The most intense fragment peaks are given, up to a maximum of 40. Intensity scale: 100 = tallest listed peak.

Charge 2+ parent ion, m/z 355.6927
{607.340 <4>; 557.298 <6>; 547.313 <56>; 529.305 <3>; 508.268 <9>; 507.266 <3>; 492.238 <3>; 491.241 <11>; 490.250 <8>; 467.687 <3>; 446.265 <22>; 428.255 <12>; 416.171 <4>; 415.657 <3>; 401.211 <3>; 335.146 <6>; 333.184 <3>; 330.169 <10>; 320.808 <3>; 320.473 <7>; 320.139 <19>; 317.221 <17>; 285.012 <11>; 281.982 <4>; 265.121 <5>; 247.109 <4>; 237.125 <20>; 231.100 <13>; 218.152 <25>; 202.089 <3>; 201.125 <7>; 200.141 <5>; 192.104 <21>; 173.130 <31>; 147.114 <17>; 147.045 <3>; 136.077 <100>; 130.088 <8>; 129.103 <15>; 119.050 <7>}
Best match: YTEVAK
Conf.: 99%
Mods: none | Chemical formula: C32H51N7O11 | Theoretical neutral mass: 709.3647 Da | Error: +8.7 ppm | Intensity explained: 66% | Bonds covered: 5 of 5
Matched peaks: 147.114 = y1+ | 218.152 = y2+ | 317.221 = y3+ | 446.265 = y4+ | 547.313 = y5+ | 265.121 = b2+ | 129.103 = y1-H2O+ | 130.088 = y1-NH3+ | 200.141 = y2-H2O+ | 201.125 = y2-NH3+ | 428.255 = y4-H2O+ | 529.305 = y5-H2O+ | 247.109 = b2-H2O+ | 237.125 = a2+ | 231.100 = int(TE) | 330.169 = int(TEV) | 136.077 = imm. Y

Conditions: The sample material stems from Homo sapiens. The peptides come from proteins digested with trypsin. Tandem mass spectra were obtained by HCD.